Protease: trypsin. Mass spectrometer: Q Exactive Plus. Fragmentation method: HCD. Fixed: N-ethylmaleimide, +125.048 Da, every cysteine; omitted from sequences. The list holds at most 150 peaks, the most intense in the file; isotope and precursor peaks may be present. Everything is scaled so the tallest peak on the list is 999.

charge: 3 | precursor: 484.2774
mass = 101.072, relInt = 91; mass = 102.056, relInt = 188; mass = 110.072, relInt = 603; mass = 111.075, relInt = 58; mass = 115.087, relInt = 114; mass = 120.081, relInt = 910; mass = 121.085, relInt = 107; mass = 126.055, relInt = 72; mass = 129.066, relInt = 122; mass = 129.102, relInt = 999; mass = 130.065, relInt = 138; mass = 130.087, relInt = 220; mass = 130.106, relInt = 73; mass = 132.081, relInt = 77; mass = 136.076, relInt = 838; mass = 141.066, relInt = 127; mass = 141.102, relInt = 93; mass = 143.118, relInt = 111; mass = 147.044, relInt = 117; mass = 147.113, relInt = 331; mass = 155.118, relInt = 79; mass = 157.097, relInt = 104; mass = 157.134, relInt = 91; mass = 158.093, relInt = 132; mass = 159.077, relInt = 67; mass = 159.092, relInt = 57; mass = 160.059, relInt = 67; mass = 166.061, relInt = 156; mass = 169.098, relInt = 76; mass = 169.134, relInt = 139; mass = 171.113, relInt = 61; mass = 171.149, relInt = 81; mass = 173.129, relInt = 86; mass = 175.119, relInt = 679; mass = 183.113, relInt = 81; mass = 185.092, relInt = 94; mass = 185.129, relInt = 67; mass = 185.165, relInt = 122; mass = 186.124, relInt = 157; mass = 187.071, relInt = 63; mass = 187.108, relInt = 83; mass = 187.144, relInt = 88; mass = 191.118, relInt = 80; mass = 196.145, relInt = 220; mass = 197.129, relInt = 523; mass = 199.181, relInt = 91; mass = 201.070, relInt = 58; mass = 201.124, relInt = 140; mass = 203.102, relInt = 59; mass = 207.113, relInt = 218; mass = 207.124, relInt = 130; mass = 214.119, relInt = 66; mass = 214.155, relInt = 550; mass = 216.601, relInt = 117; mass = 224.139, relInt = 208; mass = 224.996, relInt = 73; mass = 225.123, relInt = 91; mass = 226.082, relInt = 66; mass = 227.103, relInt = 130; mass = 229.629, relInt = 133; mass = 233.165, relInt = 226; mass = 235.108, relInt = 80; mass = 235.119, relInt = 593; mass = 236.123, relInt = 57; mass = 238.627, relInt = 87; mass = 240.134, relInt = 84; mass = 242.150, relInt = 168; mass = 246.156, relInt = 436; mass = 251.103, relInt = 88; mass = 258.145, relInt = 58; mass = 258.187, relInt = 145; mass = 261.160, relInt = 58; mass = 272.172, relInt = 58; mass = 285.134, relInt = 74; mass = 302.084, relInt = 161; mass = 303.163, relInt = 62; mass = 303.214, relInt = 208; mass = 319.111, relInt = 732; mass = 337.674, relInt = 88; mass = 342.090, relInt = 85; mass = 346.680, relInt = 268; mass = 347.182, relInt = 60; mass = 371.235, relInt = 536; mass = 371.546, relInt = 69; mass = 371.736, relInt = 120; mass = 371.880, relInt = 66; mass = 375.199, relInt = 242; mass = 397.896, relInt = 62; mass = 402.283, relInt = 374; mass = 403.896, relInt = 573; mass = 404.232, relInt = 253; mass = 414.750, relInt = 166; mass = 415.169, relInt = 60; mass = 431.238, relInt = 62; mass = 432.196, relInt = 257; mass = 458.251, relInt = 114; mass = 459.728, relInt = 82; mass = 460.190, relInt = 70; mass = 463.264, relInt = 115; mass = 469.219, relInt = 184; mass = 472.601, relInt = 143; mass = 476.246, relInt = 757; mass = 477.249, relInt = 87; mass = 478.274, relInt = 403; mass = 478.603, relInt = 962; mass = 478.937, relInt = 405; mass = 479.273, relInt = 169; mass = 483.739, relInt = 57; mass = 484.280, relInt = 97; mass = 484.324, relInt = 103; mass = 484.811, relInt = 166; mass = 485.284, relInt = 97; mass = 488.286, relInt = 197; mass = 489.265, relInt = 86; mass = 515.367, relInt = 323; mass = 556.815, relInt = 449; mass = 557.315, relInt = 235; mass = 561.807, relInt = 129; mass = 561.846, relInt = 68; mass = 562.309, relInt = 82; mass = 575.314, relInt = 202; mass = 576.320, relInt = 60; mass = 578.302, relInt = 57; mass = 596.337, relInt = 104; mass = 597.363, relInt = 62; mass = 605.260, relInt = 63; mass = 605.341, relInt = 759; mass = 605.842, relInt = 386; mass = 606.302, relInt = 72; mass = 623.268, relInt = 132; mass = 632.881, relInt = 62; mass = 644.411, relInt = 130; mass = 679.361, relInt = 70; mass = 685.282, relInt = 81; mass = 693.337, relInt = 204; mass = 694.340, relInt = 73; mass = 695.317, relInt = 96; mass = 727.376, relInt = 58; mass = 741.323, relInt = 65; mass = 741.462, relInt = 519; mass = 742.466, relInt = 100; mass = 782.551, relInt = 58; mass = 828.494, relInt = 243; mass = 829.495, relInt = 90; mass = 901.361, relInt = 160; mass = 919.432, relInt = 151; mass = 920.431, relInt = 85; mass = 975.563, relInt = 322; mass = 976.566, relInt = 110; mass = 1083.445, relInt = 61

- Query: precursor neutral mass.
  From (m/z − 1.00728) × 3 we get 1449.810 Da.

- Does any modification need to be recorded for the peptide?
  Modifications to report: none.

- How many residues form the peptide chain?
  Length: 12 residues.

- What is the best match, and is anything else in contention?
  QLPHFSPEIVKR
Match confidence: firm

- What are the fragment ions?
  * 175.119 = y1
* 303.214 = y2
* 402.283 = y3
* 515.367 = y4
* 258.187 = y4++
* 644.411 = y5
* 741.462 = y6
* 371.235 = y6++
* 828.494 = y7
* 414.750 = y7++
* 975.563 = y8
* 488.286 = y8++
* 556.815 = y9++
* 371.546 = y9+++
* 605.341 = y10++
* 403.896 = y10+++
* 242.150 = b2
* 158.093 = y1-NH3
* 596.337 = y10-H2O++
* 224.139 = b2-H2O
* 225.123 = b2-NH3
* 458.251 = b4-H2O
* 229.629 = b4-H2O++
* 606.302 = b5-NH3
* 303.163 = b5-H2O++
* 693.337 = b6-NH3
* 346.680 = b6-H2O++
* 919.432 = b8-NH3
* 459.728 = b8-H2O++
* 101.072 = a1
* 214.155 = a2
* 478.274 = precursor-H2O+++
* 478.603 = precursor-NH3+++
* 484.280 = precursor+++
* 157.097 = internal-SP-CO
* 185.092 = internal-SP
* 207.113 = internal-FS-CO
* 207.124 = internal-PH-CO
* 227.103 = internal-PE
* 235.108 = internal-FS
* 235.119 = internal-PH
* 285.134 = internal-HF
* 469.219 = internal-PHFS
* 695.317 = internal-PHFSPE
* 102.056 = Imm-E
* 110.072 = Imm-H
* 120.081 = Imm-F
* 111.075 = Imm-H isotope
* 121.085 = Imm-F isotope
* 236.123 = internal-PH isotope
* 347.182 = b6-H2O++ isotope
* 371.736 = y6++ isotope
* 371.880 = y9+++ isotope
* 404.232 = y10+++ isotope
* 478.937 = precursor-NH3+++ isotope
* 479.273 = precursor-NH3+++ 2nd isotope
* 557.315 = y9++ isotope
* 605.842 = y10++ isotope
* 694.340 = b6-NH3 isotope
* 742.466 = y6 isotope
* 829.495 = y7 isotope
* 920.431 = b8-NH3 isotope
* 976.566 = y8 isotope